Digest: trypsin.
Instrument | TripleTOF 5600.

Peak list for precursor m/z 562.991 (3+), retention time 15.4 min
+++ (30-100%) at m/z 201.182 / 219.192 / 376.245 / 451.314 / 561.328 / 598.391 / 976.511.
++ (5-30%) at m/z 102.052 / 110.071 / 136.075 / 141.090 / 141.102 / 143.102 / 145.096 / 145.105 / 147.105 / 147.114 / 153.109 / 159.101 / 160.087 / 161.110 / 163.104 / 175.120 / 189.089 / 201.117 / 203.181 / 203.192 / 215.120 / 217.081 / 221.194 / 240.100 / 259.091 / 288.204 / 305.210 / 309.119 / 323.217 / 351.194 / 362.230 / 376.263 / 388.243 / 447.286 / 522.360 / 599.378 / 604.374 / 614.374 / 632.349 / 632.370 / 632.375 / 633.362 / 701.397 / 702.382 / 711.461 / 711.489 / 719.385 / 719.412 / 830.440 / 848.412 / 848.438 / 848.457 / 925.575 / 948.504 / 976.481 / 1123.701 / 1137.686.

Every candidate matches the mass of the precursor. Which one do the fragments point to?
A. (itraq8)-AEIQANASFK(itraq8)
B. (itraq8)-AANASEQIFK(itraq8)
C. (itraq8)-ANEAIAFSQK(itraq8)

Choice B, (itraq8)-AANASEQIFK(itraq8). Ion types: b and y; matched: 3 for A, 10 for B and 2 for C.

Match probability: 99%
Annotated peaks:
305.210 whole tag
376.245 b1
447.286 b2
451.314 y1
561.328 b3
598.391 y2
604.374 a4
632.370 b4
701.397 b5-H2O
702.382 b5-NH3
711.461 y3
719.412 b5
830.440 b6-H2O
848.438 b6
948.504 a7
976.511 b7